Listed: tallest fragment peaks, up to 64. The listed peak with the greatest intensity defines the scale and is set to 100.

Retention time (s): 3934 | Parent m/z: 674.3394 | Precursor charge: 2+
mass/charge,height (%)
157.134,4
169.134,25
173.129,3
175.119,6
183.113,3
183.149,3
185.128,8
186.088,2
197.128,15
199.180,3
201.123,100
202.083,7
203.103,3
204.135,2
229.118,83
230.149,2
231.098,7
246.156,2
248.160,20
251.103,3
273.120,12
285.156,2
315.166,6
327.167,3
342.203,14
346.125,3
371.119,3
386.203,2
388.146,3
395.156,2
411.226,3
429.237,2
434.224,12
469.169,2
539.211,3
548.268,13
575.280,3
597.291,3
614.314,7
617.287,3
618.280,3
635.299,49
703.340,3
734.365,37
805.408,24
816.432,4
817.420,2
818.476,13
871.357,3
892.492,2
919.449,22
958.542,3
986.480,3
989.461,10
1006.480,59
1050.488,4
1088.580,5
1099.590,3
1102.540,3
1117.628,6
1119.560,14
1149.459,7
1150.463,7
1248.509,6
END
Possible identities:
- DLLSNAVSNGETK	very high, 99%
Elemental formula: C55H94N16O23 | Calculated monoisotopic mass: 1346.6678 Da | Precursor mass error: -2.6 ppm | Explained intensity: 76% | Cleavages seen: 9 of 12 | Precursor neutral mass: 1346.664 Da | Residues the ladder does not order: D1-L2, G10-E11, T12-K13
Annotation:
186.09: int NA
201.12: a2
202.08: int SN
203.10: int ET-CO
229.12: b2
230.15: y2-H2O
231.10: int ET
248.16: y2
273.12: int SNA
285.16: int NAV
315.17: int LSN
342.20: b3
386.20: int LSNA
388.15: int SNGE
411.23: b4-H2O
429.24: b4
434.22: y4
548.27: y5
597.29: b6-NH3
614.31: b6
617.29: y6-H2O
635.30: y6
734.37: y7
805.41: y8
919.45: y9
989.46: y10-NH3
1006.48: y10
1102.54: y11-NH3
1119.56: y11

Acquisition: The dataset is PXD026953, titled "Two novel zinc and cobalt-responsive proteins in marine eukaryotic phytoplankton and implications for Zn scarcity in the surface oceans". Sample details: organism: Thalassiosira pseudonana; strain: CCMP1335; material: whole cells; treatment: cobalt added (no zinc); time: log phase; medium: EDTA-buffered trace metal seawater medium. Digestion enzyme: trypsin. MS/MS acquired on Q Exactive.